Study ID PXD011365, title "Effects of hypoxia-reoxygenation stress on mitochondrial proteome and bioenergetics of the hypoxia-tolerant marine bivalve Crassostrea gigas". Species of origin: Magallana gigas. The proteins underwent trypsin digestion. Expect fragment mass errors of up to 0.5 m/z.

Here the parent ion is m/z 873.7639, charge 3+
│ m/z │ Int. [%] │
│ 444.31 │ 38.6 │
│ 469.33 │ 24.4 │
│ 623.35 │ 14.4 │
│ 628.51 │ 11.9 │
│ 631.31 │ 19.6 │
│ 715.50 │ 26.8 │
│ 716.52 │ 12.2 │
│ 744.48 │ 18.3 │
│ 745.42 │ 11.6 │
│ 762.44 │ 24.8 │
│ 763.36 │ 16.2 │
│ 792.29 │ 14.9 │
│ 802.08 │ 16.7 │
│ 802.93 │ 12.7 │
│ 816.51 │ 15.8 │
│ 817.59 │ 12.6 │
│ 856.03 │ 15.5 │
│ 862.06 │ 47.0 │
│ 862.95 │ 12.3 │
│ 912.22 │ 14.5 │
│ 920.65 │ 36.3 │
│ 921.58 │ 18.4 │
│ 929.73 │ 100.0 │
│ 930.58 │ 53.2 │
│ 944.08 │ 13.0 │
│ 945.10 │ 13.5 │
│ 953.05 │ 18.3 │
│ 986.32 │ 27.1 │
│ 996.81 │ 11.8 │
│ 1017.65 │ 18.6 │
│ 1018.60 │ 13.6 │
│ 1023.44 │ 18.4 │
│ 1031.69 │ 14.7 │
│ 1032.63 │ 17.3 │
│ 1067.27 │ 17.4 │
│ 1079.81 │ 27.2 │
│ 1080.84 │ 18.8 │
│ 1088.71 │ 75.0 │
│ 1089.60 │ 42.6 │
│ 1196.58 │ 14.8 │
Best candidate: EVEQYIPEHC[Carbamidomethyl]VFASNTSALPISK, high, 99%
Modifications: carbamidomethylation on C10
Intensity explained: 62%
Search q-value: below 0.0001
Observed mass: 2618.270 Da
Residues whose order the peaks leave open: E1-V2, E3-Y5, P7-A13, A18-L19, P20-K23
Peak assignments:
- 444.31: y4
- 469.33: b4-NH3
- 628.51: y6
- 631.31: b5-H2O
- 715.50: y7
- 716.52: y7 iso1
- 744.48: b6-H2O
- 762.44: b6
- 802.08: b13^2+
- 816.51: y8
- 920.65: y17-H2O^2+
- 929.73: y17^2+
- 930.58: y9
- 944.08: b16-H2O^2+
- 953.05: b16^2+
- 986.32: y18^2+
- 996.81: b17^2+
- 1017.65: y10
- 1018.60: y10 iso1
- 1088.71: b19^2+ or y11
- 1196.58: y21^2+